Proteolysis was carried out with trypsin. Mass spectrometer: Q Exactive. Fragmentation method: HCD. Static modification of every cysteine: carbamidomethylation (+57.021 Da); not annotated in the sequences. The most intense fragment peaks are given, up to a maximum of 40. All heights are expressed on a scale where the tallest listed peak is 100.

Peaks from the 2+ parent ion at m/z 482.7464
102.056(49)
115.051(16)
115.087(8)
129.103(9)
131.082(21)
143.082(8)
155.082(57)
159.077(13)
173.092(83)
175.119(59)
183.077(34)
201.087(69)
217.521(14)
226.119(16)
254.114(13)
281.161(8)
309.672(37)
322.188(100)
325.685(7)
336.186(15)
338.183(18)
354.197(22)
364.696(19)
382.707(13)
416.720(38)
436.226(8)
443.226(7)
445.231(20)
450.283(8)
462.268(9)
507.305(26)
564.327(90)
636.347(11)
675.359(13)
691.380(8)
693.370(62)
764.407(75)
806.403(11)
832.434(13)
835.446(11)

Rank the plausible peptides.
EAAEK[+114.0429]FR [99%]

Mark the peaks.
{"a1": 102.06, "internal-AA-CO": 115.09, "internal-AA": 143.08, "a2": 173.09, "y1": 175.12, "b2-H2O": 183.08, "b2": 201.09, "b3-H2O": 254.11, "y2": 322.19, "y4-H2O++": 338.18, "y5++": 382.71, "internal-AEK[+114.0429]": 443.23, "y3": 564.33, "y4-H2O": 675.36, "y4": 693.37, "y5": 764.41, "y6": 835.45}

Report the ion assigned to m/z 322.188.
m/z 322.188 is y2: the last 2 residues (FR), charge 1+.

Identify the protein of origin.
Glucose-induced degradation protein 8 homolog (GID8, Q9NWU2), residues 44 to 50.

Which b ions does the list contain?
b2.